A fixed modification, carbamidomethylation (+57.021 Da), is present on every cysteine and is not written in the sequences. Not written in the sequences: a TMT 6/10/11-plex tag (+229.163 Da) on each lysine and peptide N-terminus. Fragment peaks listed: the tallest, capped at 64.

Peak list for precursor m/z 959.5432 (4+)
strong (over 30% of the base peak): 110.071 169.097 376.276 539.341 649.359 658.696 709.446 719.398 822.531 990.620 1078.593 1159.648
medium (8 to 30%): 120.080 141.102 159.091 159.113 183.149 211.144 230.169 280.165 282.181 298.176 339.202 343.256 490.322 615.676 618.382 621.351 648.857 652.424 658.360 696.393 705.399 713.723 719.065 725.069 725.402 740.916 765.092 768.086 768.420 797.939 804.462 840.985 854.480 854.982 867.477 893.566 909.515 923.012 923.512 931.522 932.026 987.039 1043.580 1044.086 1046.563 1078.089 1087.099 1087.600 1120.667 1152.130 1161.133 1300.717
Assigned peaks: 110.071: Imm-H, 120.080: Imm-F, 141.102: int. PA-CO, 159.091: Imm-W, 169.097: int. PA, 183.149: int. PL-CO, 211.144: int. PL, 230.169: whole tag, 280.165: int. PLS-H2O, 282.181: int. PAL, 298.176: int. PLS, 339.202: int. PALG, 343.256: b1, 376.276: y1, 490.322: b2, 539.341: y2, 615.676: b14 3+, 618.382: b3, 648.857: b8 2+, 649.359: b8 2+ isotope, 652.424: y3, 658.360: b15 3+, 696.393: b9-H2O 2+, 705.399: b9 2+, 709.446: y4, 725.069: b17 3+, 725.402: b17 3+ isotope, 740.916: b10 2+, 797.939: b12 2+, 804.462: b4, 822.531: y5, 854.480: b13 2+, 854.982: b13 2+ isotope, 893.566: y6, 923.012: b14 2+, 923.512: b14 2+ isotope, 987.039: b15 2+, 990.620: y7, 1043.580: b16 2+, 1044.086: b16 2+ isotope, 1046.563: b6, 1078.089: b17-H2O 2+, 1078.593: b17-NH3 2+, 1087.099: b17 2+, 1087.600: b17 2+ isotope, 1152.130: b18-NH3 2+, 1159.648: b7
Rank 1: IFQWQNIHLAGGLHQLSFPLSVEPALGIYK (0.99)
Modifications: only the fixed ones | Formula: C177[13C]8H282N42[15N]2O44 | Calculated mass: 3834.1391 Da | Precursor error: +1.2 ppm | Bond coverage: 22 of 29 | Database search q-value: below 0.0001

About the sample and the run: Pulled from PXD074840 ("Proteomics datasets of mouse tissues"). The sample analysed here came from Mus musculus. The sample: strain: C57BL/6N; sex: male and female mixed in TMT set. The peptides come from proteins digested with trypsin. The measurements used Orbitrap Exploris 240 as the mass spectrometer and HCD for fragmentation.